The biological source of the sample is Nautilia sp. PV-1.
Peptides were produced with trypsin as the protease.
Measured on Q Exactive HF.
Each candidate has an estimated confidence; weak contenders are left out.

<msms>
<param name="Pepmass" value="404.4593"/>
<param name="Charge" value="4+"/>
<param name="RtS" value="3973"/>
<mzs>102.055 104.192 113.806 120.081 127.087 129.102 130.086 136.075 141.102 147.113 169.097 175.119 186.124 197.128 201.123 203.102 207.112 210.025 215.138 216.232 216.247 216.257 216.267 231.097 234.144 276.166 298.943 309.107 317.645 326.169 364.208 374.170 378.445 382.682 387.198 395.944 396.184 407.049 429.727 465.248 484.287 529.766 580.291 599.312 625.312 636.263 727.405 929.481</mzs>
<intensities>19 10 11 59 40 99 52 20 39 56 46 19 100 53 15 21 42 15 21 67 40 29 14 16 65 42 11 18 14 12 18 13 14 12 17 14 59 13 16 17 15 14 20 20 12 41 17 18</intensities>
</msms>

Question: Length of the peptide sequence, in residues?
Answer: 14 residues.

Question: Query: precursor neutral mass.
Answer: It comes to 1613.808 Da, via (m/z − 1.00728) × 4.

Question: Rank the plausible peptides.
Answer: NVELTEAMKDHISK (prob. 99%)

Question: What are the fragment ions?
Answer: 102.055 immonium E | 129.102 y1-H2O | 130.086 y1-NH3 | 147.113 y1 | 186.124 a2 | 234.144 y2 | 364.208 y6(2+) | 387.198 y10(3+) | 429.727 y7(2+) | 465.248 y8(2+) | 484.287 y4 | 529.766 y9(2+) | 580.291 y10(2+) | 599.312 y5 | 727.405 y6 | 929.481 y8

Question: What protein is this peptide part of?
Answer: Ribosome hibernation promoting factor (NAMH_0838, B9L9D3, Nautilia profundicola), residues 9 to 22.

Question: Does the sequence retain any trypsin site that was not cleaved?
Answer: Total missed: 1 (after K9).